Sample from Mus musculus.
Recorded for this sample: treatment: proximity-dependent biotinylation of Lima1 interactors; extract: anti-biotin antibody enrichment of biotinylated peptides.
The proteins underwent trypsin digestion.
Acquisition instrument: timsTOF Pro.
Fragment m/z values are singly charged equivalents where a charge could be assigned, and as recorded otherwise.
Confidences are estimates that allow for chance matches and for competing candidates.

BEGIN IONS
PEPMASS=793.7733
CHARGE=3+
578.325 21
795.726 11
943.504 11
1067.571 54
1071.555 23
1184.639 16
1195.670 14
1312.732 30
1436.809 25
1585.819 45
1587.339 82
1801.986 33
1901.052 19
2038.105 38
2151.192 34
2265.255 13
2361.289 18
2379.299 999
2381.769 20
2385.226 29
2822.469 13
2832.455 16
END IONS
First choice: VELHVHLDGAIKPETILYFGK (confidence 90%)
PTMs: none
Chemical formula: C112H175N27O30
Precursor error: -0.7 ppm
Bonds covered: 8 of 20
Source protein: Adenosine deaminase (Ada, P03958)
Observed mass: 2378.298 Da
Stretches of unproven order: V1-E2, H6-D8, G9-A10, P13-K21
Fragment annotation: 1067.571 is y9, 1195.670 is y10, 1436.809 is y13, 1801.986 is y16, 1901.052 is y17, 2038.105 is y18, 2151.192 is y19, 578.325 is b5, 943.504 is b8, 1071.555 is b10, 1184.639 is b11, 1312.732 is b12, 2379.299 is precursor